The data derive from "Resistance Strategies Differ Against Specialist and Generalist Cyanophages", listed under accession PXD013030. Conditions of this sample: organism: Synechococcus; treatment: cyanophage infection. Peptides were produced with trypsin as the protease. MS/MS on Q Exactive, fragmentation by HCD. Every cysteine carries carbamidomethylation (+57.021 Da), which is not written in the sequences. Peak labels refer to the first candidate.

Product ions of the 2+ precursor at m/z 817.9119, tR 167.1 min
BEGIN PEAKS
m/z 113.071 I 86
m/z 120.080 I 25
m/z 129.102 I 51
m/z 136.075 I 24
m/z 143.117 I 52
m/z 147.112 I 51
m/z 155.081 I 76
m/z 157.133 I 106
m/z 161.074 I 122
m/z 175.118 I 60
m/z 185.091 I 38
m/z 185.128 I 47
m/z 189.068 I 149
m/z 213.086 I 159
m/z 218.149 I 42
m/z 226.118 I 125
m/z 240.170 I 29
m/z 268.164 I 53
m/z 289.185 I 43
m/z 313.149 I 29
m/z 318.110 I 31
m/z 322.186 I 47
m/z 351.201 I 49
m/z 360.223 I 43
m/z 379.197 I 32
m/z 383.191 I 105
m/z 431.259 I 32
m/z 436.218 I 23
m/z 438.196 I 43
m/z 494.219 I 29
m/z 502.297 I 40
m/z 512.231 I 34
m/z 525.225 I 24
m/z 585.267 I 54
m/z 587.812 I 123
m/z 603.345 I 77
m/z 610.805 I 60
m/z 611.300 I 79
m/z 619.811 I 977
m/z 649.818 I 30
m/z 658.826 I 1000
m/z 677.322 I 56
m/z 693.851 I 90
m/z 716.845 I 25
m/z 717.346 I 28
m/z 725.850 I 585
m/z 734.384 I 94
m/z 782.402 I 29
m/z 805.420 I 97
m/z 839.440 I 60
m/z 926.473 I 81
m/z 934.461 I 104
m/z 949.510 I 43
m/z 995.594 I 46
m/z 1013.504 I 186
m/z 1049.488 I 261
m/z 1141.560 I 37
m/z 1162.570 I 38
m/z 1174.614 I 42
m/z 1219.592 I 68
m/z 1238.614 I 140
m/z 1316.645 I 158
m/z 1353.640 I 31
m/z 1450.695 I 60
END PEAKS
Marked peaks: imm F (120.080); a2 (157.133); y1 (175.118); internal PD-CO (185.091); b2 (185.128); internal PD (213.086); internal PQ (226.118); internal PQS (313.149); y2 (322.186); b4-H2O (379.197); internal PDPQ (438.196); internal PDPQS (525.225); y11-CH4SO^2+ (587.812); y11-H2O^2+ (610.805); y11-NH3^2+ (611.300); y11^2+ (619.811); y12^2+ (677.322); y13-CH4SO^2+ (693.851); y13-H2O^2+ (716.845); y13-H2O^2+ M+1 (717.346); y13^2+ (725.850); y7 (839.440); y8 (926.473); y9-CH4SO (949.510); y9 (1013.504); y10 (1141.560); y11-CH4SO (1174.614); y11 (1238.614); y12 (1353.640); y13 (1450.695)
Likeliest peptide: AIPDPQSSGSM(+15.99)LLFR (confidence 99%)
Elemental formula: C71H115N19O23S | Matched intensity: 52% | Bond coverage: 9 of 14 | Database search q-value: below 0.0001 | Measured neutral mass: 1633.809 Da
Likely co-fragmented peptide: GMEPGIDEAMTAAAAAK, 2+, precursor 817.38. Ions: y1 (147.112); b2 (189.068); y2 (218.149); y3 (289.185); b3 (318.110); y4 (360.223); y5 (431.259); y6 (502.297); b6 (585.267); y7 (603.345); y8 (734.384); y9 (805.420); y10 (934.461); y11 (1049.488); y12 (1162.570); y13 (1219.592); y14 (1316.645)